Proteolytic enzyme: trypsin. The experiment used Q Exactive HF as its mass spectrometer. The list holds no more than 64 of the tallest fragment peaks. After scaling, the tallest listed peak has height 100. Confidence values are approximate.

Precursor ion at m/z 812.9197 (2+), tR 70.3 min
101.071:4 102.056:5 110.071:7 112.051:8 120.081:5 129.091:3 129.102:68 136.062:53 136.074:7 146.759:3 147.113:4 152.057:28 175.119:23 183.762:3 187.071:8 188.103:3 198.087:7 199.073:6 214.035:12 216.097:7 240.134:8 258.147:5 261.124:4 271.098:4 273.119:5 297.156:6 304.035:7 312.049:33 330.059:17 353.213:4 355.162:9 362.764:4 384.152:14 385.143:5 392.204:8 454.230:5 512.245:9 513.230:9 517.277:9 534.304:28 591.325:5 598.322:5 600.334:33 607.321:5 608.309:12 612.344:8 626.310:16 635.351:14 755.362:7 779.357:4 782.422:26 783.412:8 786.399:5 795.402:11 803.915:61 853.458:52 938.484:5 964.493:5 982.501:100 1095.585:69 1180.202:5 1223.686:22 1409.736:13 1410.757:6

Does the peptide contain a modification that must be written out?
None to report.

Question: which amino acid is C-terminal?
Arginine (R).

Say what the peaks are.
- 175.119: y1
- 534.304: y4
- 635.351: y5
- 782.422: y6
- 853.458: y7
- 982.501: y8
- 1095.585: y9
- 1223.686: y10
- 612.344: y10++
- 1409.736: y12
- 216.097: b2
- 273.119: b3
- 517.277: y4-NH3
- 964.493: y8-H2O
- 198.087: b2-H2O
- 199.073: b2-NH3
- 384.152: b4-H2O
- 512.245: b5-H2O
- 513.230: b5-NH3
- 626.310: b6-NH3
- 755.362: b7-NH3
- 101.071: a1
- 188.103: a2
- 803.915: parent-H2O++
- 187.071: int. GE
- 240.134: int. EK-H2O
- 258.147: int. EK
- 261.124: int. PY
- 102.056: immonium E
- 120.081: immonium F
- 136.074: immonium Y

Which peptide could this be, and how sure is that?
QSGEKIEAFTPYVR
Posterior probability: 0.99

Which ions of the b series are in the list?
b2 and b3.

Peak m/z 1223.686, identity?
Peak at m/z 1223.686, assigned y10: the last 10 residues (KIEAFTPYVR), charge 1+.

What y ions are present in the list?
y1, y4, y5, y6, y7, y8, y9, y10 and y12.

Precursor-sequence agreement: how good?
The calculated value is m/z 812.9201, and the resulting error is -0.5 ppm.